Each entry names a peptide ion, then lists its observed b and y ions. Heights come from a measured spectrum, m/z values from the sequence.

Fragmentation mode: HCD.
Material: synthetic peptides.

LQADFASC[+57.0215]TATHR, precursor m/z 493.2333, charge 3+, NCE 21
156.593(1) y2^2
175.119(1) y1
207.116(1) y3^2
242.150(24) b2
242.635(1) y4^2
293.159(1) y5^2
312.178(1) y2
313.187(2) b3
373.174(1) y6^2
413.226(2) y3
416.690(3) y7^2
428.214(1) b4
452.209(4) y8^2
484.263(3) y4
525.743(7) y9^2
575.282(1) b5
583.256(11) y10^2
585.310(3) y5
618.775(100) y11^2
646.320(1) b6
682.804(15) y12^2
733.352(1) b7
745.341(2) y6
832.373(2) y7
893.382(1) b8
903.410(1) y8
1050.479(1) y9
1165.505(1) y10

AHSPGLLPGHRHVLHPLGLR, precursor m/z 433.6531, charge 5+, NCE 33
175.119(12) y1
209.103(25) b2
278.184(29) y5^2
282.150(2) b6^2
288.203(2) y2
296.135(26) b3
345.224(21) y3
346.714(10) y6^2
445.602(3) y11^3
450.210(22) b5
458.309(21) y4
464.609(11) y12^3
491.613(4) b14^3
496.960(64) y13^3
555.361(100) y5
563.294(45) b6
667.899(3) y11^2
676.378(2) b7
692.420(13) y6
696.410(8) y12^2
744.937(5) y13^2
805.504(5) y7

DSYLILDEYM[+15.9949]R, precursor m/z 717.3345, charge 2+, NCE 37
175.119(40) y1
203.066(17) b2
322.154(4) y2
366.130(100) b3
479.214(32) b4
485.218(13) y3
614.260(29) y4
729.287(31) y5
842.371(50) y6
955.455(33) y7
1068.539(9) y8

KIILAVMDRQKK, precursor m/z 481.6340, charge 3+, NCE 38
147.113(34) y1
242.186(13) b2
275.208(13) y2
280.187(5) y4^2
355.270(7) b3
403.221(8) y6^2
452.755(18) y7^2
468.354(4) b4
488.274(36) y8^2
539.392(4) b5
544.816(44) y9^2
559.367(33) y4
601.358(31) y10^2
657.900(8) y11^2
674.394(26) y5
805.435(75) y6
904.503(56) y7
975.540(100) y8
1088.625(48) y9
1168.687(4) b10
1201.708(4) y10

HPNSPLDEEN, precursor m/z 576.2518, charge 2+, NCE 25
133.061(87) y1
235.119(8) b2
262.103(19) y2
323.669(3) b6^2
381.182(7) b7^2
391.146(5) y3
436.194(10) b4
445.704(10) b8^2
506.173(6) y4
510.225(7) b9^2
646.331(38) b6
716.310(7) y6
761.358(34) b7
890.400(68) b8
1019.443(100) b9

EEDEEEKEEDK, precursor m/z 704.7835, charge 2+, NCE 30
147.113(51) y1
259.092(48) b2
262.140(100) y2
374.119(29) b3
391.182(30) y3
518.227(34) y8^2
520.225(40) y4
575.741(60) y9^2
640.262(11) y10^2
648.320(52) y5
777.362(48) y6
906.405(37) y7
1035.448(33) y8
1150.475(65) y9
1262.454(13) b10

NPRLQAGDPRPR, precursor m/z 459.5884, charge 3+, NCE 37
175.119(8) y1
212.103(2) b2
214.640(1) y3^2
263.166(100) y4^2
272.172(12) y2
368.204(1) b3
481.288(1) b4
525.326(1) y4
609.347(1) b5
737.405(1) b7
852.432(25) b8

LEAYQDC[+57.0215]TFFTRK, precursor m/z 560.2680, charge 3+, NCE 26
147.113(2) y1
243.134(36) b2
276.169(1) y4^2
303.214(1) y2
314.171(6) b3
349.703(1) y5^2
400.227(1) y6^2
404.262(3) y3
477.234(1) b4
480.242(3) y7^2
537.755(4) y8^2
551.330(4) y4
601.785(12) y9^2
683.316(21) y10^2
698.398(3) y5
718.835(100) y11^2
783.356(27) y12^2
799.446(2) y6
959.477(2) y7
1074.504(3) y8
1202.562(1) y9

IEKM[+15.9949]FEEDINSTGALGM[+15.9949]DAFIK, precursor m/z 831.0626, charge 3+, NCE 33
147.113(61) y1
204.136(9) y3^2
243.134(28) b2
260.197(18) y2
371.229(14) b3
407.265(29) y3
478.302(20) y4
518.264(17) b4
519.726(26) b8^2
797.386(100) y7
910.470(36) y8
981.507(18) y9
1038.445(51) b8
1125.027(14) y20^2
1139.577(21) y11

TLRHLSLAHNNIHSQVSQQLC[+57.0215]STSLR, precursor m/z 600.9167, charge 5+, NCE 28
175.119(5) y1
215.139(1) b2
238.645(1) y4^2
282.161(1) y5^2
288.203(3) y2
354.711(1) b6^2
362.176(11) y6^2
375.235(11) y3
411.253(1) b7^2
418.718(3) y7^2
419.899(1) b11^3
446.772(2) b8^2
476.283(18) y4
503.280(2) b13^3
508.299(1) b4
515.301(3) b9^2
532.290(2) b14^3
563.315(69) y5
572.323(2) b10^2
574.976(18) b15^3
607.999(40) b16^3
629.344(2) b11^2
637.010(33) b17^3
679.696(38) b18^3
685.886(3) b12^2
703.680(3) y18^3
722.382(66) b19^3
723.345(100) y6
727.359(6) y19^3
754.416(10) b13^2
760.077(5) b20^3
797.932(3) b14^2
836.429(12) y7
861.961(4) b15^2
892.536(2) b8
911.495(7) b16^2
955.011(4) b17^2
964.488(2) y8
1019.040(7) b18^2
1083.070(2) b19^2

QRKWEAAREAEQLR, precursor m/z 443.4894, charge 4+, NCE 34
175.119(22) y1
285.167(6) b2
288.203(10) y2
300.174(4) b4^2
364.696(2) b5^2
385.872(1) b9^3
409.551(1) b10^3
413.262(15) b3
416.262(15) y3
435.733(2) b7^2
451.246(3) y7^2
452.565(3) b11^3
486.765(28) y8^2
495.252(1) b12^3
496.264(3) y12^3
522.283(100) y9^2
545.304(8) y4
548.297(9) y13^3
578.305(16) b9^2
586.805(70) y10^2
599.341(3) b4
613.823(1) b10^2
616.341(8) y5
678.344(6) b11^2
679.844(12) y11^2
728.384(2) b5
742.374(2) b12^2
743.892(3) y12^2
745.384(7) y6
870.458(1) b7

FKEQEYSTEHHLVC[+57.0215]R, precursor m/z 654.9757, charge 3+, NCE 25
175.119(10) y1
276.171(21) b2
342.684(8) y5^2
405.213(11) b3
411.214(17) y6^2
547.302(19) y4
569.775(11) y9^2
651.306(20) y10^2
684.361(11) y5
708.813(8) b11^2
715.828(21) y11^2
765.355(10) b12^2
779.857(20) y12^2
844.378(100) y13^2
908.426(8) y14^2

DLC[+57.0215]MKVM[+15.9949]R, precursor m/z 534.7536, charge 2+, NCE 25
175.119(10) y1
229.118(15) b2
322.154(9) y2
340.683(1) y5^2
389.149(36) b3
420.698(100) y6^2
477.240(80) y7^2
520.189(4) b4
549.318(32) y4
648.284(1) b5
680.358(44) y5
747.353(6) b6
840.389(36) y6
894.388(6) b7